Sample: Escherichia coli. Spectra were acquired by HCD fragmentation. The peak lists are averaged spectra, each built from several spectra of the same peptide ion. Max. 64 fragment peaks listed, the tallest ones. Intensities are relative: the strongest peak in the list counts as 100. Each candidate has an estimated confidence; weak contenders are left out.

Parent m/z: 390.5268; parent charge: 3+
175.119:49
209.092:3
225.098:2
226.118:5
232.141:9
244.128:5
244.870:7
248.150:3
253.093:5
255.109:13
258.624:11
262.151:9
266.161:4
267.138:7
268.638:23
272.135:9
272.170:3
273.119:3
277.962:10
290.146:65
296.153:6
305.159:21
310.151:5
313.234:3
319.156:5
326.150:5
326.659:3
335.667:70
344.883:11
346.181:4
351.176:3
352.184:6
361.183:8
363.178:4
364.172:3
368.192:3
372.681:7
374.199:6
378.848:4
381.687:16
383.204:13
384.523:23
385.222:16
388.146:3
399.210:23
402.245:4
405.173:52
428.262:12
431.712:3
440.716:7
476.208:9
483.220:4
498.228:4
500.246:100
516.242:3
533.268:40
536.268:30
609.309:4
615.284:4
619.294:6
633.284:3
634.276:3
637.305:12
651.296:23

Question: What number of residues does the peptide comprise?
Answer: A total of 9 residues.

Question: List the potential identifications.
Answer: DRLDHKDDR [high, 99%]

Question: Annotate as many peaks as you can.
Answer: b4 (500.246), y5(2+) (335.667), y2 (290.146), y3 (405.173), y1 (175.119), y4 (533.268), precursor-H2O(3+) (384.523), b3 (385.222), b2-NH3 (255.109), b6(2+) (383.204), b5 (637.305), y4-NH3(2+) (258.624), b2 (272.135), b7(2+) (440.716), y4(2+) (267.138), b6-H2O(2+) (374.199), b5-H2O (619.294), y8(3+) (352.184), internal-KD (244.128), b5(2+) (319.156), internal-DH (253.093), b5-H2O(2+) (310.151), b4-NH3 (483.220), b8(2+) (498.228), internal-HK (266.161), a5 (609.309), b3-NH3 (368.192), y5-H2O(2+) (326.659), b7-H2O(2+) (431.712), y3-NH3 (388.146), y2-NH3 (273.119), y4-NH3 (516.242), internal-DH-CO (225.098)